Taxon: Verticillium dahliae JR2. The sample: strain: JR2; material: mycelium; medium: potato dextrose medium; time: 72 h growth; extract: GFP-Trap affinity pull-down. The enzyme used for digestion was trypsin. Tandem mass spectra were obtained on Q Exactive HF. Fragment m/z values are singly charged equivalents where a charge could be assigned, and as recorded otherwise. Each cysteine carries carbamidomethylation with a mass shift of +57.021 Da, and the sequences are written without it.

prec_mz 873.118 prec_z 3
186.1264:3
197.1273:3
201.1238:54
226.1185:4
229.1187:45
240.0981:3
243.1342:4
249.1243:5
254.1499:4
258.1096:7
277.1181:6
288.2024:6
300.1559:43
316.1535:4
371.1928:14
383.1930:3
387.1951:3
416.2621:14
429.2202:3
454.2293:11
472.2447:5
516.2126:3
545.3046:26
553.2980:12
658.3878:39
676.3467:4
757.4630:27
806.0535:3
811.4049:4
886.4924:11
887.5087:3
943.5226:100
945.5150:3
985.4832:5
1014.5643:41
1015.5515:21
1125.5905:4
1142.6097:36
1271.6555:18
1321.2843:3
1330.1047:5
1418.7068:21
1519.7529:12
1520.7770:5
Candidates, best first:
* DLAATVDLEGLTFEQAGEVLEQLR, 0.99
Modifications: none; Molecular formula: C114H185N29O41; Explained intensity: 87%; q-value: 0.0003; Observed mass: 2616.332 Da; Order not shown by the fragments: D1-L2, V6-G10, L23-R24
Peak identities: 201.1238 (a2), 229.1187 (b2), 240.0981 (EQ-H2O internal), 243.1342 (LE internal), 249.1243 (TF internal), 258.1096 (EQ internal), 277.1181 (FE internal), 288.2024 (y2), 300.1559 (b3), 371.1928 (b4), 416.2621 (y3), 454.2293 (b5-H2O), 472.2447 (b5), 545.3046 (y4), 553.2980 (b6-H2O), 658.3878 (y5), 757.4630 (y6), 886.4924 (y7), 943.5226 (y8), 985.4832 (b10), 1014.5643 (y9), 1125.5905 (y10-NH3), 1142.6097 (y10), 1271.6555 (y11), 1418.7068 (y12), 1519.7529 (y13)